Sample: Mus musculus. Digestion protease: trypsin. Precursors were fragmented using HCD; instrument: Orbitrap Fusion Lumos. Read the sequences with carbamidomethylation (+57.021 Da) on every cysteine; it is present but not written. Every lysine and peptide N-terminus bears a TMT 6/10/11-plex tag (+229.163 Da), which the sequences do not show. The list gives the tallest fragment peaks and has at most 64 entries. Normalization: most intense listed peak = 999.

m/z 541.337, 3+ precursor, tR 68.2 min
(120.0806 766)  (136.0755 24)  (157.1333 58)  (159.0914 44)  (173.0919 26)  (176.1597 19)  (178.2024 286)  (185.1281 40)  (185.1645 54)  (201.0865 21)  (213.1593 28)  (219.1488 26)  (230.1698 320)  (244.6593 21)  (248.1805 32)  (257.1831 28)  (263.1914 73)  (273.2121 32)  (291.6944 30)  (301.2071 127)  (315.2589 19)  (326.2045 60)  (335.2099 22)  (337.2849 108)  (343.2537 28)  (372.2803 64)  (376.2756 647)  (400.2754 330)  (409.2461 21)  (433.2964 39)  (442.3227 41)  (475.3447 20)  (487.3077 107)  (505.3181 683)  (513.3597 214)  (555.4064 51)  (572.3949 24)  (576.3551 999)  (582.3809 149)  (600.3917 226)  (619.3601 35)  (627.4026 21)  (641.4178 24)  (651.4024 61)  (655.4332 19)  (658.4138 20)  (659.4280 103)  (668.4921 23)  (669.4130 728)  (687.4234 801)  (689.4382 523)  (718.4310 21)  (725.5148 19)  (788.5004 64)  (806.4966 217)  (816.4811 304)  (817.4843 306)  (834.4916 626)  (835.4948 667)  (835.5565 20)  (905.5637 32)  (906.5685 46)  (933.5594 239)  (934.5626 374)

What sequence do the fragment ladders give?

Since the precursor at m/z 541.337 has charge 3+, its neutral mass is 1620.989 Da.

The y ladder begins at 19.018 (water plus a proton) and is read from the C-terminus:
y1 376.2756: +357.2578 = K(+229.16)
y2 505.3181: +129.0425 = E
y3 576.3551: +71.0370 = A
y4 689.4382: +113.0831 = L/I
y5 788.5004: +99.0622 = V
Last y ion to whole peptide (MH+): 833.50 = an unresolved gap

From a start of one proton (1.007), the b ions read from the N-terminal end:
b1 301.2071: +300.1998 = A with the terminal +229.16
b2 400.2754: +99.0683 = V
b3 513.3597: +113.0843 = L/I
b4 600.3917: +87.0320 = S
b5 687.4234: +87.0317 = S
b6 834.4916: +147.0682 = F
b7 933.5594: +99.0678 = V

The matched peptide is AVLSSFVLAEK, calculated mass 1620.986 Da. The mass differences alone cannot distinguish L from I.

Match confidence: 99%
Assigned peaks: 376.2756: y1, 505.3181: y2, 576.3551: y3, 689.4382: y4, 788.5004: y5, 301.2071: b1, 400.2754: b2, 513.3597: b3, 600.3917: b4, 687.4234: b5, 834.4916: b6, 933.5594: b7, 487.3077: y2-H2O, 582.3809: b4-H2O, 669.4130: b5-H2O, 816.4811: b6-H2O, 273.2121: a1, 372.2803: a2, 572.3949: a4, 659.4280: a5, 806.4966: a6, 905.5637: a7, 157.1333: internal LA-CO, 173.0919: internal AE-CO, 185.1281: internal LA, 185.1645: internal VL-CO, 201.0865: internal AE, 213.1593: internal VL, 120.0806: F immonium, 230.1698: cleaved tag, 817.4843: b6-H2O M+1, 835.4948: b6 M+1